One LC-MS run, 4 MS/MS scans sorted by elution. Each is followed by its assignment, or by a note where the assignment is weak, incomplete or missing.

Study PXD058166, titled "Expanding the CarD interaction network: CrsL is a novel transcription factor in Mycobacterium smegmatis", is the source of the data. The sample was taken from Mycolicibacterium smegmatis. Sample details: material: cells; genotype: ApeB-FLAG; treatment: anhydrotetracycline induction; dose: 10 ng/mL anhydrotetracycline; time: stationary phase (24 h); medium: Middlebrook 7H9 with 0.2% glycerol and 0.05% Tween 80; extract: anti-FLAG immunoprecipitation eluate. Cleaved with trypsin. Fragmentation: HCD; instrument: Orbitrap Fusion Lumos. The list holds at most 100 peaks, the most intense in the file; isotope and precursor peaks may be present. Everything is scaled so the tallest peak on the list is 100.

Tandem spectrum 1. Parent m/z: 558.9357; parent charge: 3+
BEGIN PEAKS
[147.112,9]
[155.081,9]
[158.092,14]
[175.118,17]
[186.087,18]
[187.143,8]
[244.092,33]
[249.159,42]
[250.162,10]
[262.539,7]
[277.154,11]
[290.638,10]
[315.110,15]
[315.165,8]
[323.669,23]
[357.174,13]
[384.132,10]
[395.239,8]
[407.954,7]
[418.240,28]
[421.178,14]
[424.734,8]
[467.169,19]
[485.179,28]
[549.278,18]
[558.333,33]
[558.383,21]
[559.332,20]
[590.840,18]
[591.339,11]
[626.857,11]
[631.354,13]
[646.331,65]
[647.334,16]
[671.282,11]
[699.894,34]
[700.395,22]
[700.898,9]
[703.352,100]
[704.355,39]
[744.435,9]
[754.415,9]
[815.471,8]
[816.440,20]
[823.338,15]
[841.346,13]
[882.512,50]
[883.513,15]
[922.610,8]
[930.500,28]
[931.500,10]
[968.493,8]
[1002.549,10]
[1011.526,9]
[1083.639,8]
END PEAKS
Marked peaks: 155.081 internal GP, 158.092 y1-NH3, 175.118 y1, 244.092 b2, 315.110 internal PC(cam)G, 323.669 y6++, 357.174 b3, 418.240 y4, 549.278 y5, 646.331 y6, 647.334 y6 M+1, 671.282 b6, 703.352 y7, 704.355 y7 M+1, 816.440 y8, 841.346 b8-H2O
Assignment: (cam)-ADLPC(cam)GSTIGPMTAAR [0.70]; else other [0.30]

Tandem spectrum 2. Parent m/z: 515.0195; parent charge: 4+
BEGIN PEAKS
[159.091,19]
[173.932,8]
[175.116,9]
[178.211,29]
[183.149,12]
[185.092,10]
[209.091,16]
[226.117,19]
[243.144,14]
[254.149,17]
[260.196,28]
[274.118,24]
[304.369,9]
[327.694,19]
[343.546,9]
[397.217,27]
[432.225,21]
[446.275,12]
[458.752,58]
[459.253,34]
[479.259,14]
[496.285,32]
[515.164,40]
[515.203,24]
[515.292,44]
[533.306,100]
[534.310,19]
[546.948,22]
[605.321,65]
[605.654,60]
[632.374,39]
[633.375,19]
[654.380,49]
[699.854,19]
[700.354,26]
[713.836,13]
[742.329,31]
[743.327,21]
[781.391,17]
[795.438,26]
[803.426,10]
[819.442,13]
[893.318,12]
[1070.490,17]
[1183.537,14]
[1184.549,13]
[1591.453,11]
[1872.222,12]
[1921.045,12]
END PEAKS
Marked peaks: 159.091 immonium W, 226.117 b2-NH3, 243.144 b2, 254.149 internal PGV, 260.196 y2, 274.118 internal SW, 397.217 b4, 446.275 y3, 479.259 b5-NH3, 496.285 b5, 515.292 y4-H2O, 533.306 y4, 534.310 y4 M+1, 632.374 y5, 633.375 y5 M+1, 699.854 y11++, 700.354 y11++ M+1, 781.391 y12++, 795.438 y6, 1070.490 y8
Assignment: NKPGVYTKVC(cam)N(deam)YVSWIK [0.98]
Chemical formula: C95H145N23O26S
Explained intensity: 45%

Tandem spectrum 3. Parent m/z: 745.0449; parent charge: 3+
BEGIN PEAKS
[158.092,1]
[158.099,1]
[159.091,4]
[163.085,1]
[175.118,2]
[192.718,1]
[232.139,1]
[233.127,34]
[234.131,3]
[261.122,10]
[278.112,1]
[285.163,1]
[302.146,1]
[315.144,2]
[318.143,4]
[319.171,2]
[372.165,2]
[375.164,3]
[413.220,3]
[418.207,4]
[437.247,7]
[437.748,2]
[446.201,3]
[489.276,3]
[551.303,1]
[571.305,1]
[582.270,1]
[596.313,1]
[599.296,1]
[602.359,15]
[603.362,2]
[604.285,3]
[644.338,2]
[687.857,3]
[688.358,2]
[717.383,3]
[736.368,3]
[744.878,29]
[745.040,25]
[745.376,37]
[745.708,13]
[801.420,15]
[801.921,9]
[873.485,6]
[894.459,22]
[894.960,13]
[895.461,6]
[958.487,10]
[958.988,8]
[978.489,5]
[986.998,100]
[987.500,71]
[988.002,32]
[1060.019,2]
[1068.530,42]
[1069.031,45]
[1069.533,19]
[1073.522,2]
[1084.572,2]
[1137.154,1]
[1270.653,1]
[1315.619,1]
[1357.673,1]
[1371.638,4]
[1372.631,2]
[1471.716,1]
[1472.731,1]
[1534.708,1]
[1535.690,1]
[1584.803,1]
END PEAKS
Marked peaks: 158.092 y1-NH3, 159.091 immonium W, 175.118 y1, 232.139 y2, 233.127 a2, 234.131 a2 M+1, 261.122 b2, 278.112 internal YGG, 302.146 y3-NH3, 315.144 internal GAW, 318.143 b3, 319.171 y3, 372.165 internal GGAW, 375.164 b4, 418.207 a5, 437.247 y8++, 437.748 y8++ M+1, 446.201 b5, 489.276 y5, 551.303 y10++, 602.359 y6, 603.362 y6 M+1, 644.338 y11++, 687.857 y12++, 688.358 y12++ M+1, 717.383 y7, 736.368 y13-NH3++, 745.040 precursor+++, 745.376 precursor+++ M+1, 745.708 precursor+++ M+2, 801.420 y14++, 801.921 y14++ M+1, 873.485 y8, 894.459 y15++, 894.960 y15++ M+1, 895.461 y15++ M+2, 958.487 y17++, 958.988 y17++ M+1, 978.489 y18-NH3++, 986.998 y18++, 987.500 y18++ M+1, 988.002 y18++ M+2, 1060.019 y19-NH3++, 1068.530 y19++, 1069.031 y19++ M+1, 1069.533 y19++ M+2, 1084.572 y10-NH3, 1270.653 y11-NH3, 1357.673 y12-NH3, 1471.716 y13-NH3, 1472.731 y13-NH3 M+1, 1584.803 y14-NH3
Assignment: PYGGAWLNSWLDRDLGISGR [0.99]
Chemical formula: C101H149N29O29
Explained intensity: 92%

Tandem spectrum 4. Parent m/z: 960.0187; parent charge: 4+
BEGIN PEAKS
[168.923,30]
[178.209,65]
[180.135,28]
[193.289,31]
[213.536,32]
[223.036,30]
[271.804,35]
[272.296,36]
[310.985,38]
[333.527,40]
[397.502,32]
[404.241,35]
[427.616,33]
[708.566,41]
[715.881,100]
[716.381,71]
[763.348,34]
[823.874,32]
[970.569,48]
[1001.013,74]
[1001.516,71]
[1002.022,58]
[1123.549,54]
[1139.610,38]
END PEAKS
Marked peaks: 715.881 y12++, 716.381 y12++ M+1, 1001.013 y18++, 1001.516 y18++ M+1, 1002.022 y18++ M+2, 1139.610 b12
Assignment: ASVALELLTGPSLLILDEPTSGLDPALDRQVMTMLR as its M+1 isotope [0.60]; else other [0.40]